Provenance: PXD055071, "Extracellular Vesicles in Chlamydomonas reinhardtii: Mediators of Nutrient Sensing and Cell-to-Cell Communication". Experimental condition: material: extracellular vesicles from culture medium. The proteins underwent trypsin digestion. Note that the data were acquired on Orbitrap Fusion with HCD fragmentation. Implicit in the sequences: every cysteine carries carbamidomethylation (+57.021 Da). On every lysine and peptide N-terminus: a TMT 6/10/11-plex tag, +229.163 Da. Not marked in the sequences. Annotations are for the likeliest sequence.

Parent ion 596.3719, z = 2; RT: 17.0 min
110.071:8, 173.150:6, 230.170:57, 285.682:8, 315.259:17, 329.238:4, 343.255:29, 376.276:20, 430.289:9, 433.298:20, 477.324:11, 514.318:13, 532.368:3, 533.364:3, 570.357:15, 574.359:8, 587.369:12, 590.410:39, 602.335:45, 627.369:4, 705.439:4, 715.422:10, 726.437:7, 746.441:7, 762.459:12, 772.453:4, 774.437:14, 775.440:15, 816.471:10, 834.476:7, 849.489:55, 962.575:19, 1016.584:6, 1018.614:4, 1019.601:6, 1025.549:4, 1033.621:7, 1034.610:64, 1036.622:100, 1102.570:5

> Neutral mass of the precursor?
It comes to 1190.729 Da, via (m/z − 1.00728) × 2.

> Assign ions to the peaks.
tag ion = 230.170; a1 = 315.259; b1 = 343.255; y1 = 376.276; b2 = 430.289; y2 = 477.324; prec-H2O^2 = 587.369; y3 = 590.410; b4 = 602.335; y4 = 705.439; b5 = 715.422; y5 = 762.459; b6 = 816.471; y6 = 849.489

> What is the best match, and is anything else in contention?
- ISGDLTK (0.99)

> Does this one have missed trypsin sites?
Missed sites: 0.

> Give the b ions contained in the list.
b1, b2, b4, b5 and b6.

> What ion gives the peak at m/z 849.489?
m/z 849.489 is assigned as y6, that is, the last 6 residues (SGDLTK), charge 1+.

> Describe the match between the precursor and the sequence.
Against the calculated m/z of 596.3711, the error is +1.4 ppm.